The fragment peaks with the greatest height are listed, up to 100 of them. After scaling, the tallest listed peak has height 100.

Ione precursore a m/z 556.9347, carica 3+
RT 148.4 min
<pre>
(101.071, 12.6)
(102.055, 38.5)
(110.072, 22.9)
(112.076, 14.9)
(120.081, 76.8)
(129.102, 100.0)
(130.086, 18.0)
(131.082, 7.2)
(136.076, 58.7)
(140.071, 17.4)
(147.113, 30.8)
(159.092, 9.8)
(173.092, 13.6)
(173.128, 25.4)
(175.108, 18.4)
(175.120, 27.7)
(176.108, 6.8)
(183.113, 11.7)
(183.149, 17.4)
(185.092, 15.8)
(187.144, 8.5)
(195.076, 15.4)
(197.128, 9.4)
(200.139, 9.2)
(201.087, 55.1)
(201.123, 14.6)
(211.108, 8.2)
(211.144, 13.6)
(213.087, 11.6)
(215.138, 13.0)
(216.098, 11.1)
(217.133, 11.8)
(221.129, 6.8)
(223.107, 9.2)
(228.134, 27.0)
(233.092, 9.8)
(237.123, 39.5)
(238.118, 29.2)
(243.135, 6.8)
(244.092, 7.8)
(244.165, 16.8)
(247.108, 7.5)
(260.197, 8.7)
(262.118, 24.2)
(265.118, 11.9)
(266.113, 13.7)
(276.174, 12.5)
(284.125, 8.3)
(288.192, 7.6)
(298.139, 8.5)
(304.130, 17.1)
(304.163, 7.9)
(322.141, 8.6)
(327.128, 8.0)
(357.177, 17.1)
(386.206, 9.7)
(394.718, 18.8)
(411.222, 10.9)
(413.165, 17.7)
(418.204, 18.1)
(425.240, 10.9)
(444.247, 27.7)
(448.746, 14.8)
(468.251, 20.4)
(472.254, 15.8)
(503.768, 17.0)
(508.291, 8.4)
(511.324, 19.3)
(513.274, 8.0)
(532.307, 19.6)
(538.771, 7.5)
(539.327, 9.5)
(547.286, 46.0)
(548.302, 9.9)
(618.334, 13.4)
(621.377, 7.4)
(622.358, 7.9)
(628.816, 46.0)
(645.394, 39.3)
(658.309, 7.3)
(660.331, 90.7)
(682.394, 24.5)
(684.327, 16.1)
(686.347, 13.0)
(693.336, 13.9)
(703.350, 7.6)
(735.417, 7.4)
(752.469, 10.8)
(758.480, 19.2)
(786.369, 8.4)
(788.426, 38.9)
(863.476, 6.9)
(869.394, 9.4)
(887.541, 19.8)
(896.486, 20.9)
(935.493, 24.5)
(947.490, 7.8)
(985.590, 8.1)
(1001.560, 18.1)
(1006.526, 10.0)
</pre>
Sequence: [-17.0265]-QTAEYSAFKLENER (confident)
Formula: C73H109N19O26
Calculated monoisotopic mass: 1667.7791 Da
Mass error: +1.9 ppm
Protein: Outer dense fiber protein 2 (ODF2, Q5BJF6)
Taxon: Homo sapiens
Observed mass: 1667.782 Da
Order not fixed by the main ion series: Q1-T2, L10-E11
Annotation:
ion	m/z
immonium Q	101.071
immonium E	102.055
immonium F	120.081
immonium Y	136.076
y1	175.120
a2	185.092
b2-H2O	195.076
b2	213.087
y4-H2O^2	265.118
b3-H2O	266.113
b3	284.125
internal-YSA-H2O	304.130
y2	304.163
internal-YSA	322.141
internal-LEN	357.177
y6-NH3^2	386.206
y6^2	394.718
b4	413.165
y3	418.204
y7^2	468.251
y8^2	503.768
y9-NH3^2	538.771
y9^2	547.286
y10^2	628.816
y5	660.331
y11-H2O^2	684.327
y11^2	693.336
y6	788.426
y7	935.493
y8	1006.526

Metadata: The biological source of the sample is Homo sapiens. For digestion, trypsin was used. Fragmentation technique: HCD.